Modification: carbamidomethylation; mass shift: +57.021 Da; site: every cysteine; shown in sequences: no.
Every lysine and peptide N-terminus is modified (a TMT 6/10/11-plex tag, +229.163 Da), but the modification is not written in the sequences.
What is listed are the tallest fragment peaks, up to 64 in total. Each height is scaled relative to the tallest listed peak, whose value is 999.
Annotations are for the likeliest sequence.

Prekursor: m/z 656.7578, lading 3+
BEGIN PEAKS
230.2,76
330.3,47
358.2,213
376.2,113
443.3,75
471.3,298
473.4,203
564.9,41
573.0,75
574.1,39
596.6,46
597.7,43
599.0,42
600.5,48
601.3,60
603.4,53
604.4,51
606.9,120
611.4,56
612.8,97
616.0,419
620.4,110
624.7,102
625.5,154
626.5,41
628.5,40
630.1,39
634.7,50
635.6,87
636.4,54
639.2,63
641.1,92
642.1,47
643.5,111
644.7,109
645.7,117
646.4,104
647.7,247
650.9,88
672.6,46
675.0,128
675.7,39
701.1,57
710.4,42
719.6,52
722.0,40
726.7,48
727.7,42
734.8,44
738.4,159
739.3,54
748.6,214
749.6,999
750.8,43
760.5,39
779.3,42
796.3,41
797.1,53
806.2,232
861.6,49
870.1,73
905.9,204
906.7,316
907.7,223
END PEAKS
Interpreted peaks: a(1) (330.3); b(1) (358.2); y(1) (376.2); a(2) (443.3); b(2) (471.3); y(2) (473.4); y(3)-NH3 (603.4); y(7)²⁺ (616.0); y(3) (620.4); b(4) or b(8)²⁺ (625.5); prec-H2O³⁺ (650.9); y(8)²⁺ (672.6); b(9)²⁺ (675.0); y(9)²⁺ (701.1); y(4) (719.6); b(5) (738.4); b(5) 13C (739.3); b(10)²⁺ (748.6); y(10)²⁺ (749.6); y(11)²⁺ (806.2)
Sequence: QIPGLPGKVFPK
Confidence in the match: 99%
Also possible: none found
Mods: only the fixed ones
Precursor mass error: -1.3 ppm
Cleavages seen: 9 of 11
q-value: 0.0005
Neutral mass: 1967.252 Da
Peptide ends: one end was not made by the enzyme

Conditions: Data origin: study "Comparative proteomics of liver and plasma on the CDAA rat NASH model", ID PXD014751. The sample is from Rattus norvegicus. Cleaved with trypsin. Which instrument and fragmentation? Orbitrap Fusion Lumos and CID. Fragment tolerance: 0.5 m/z.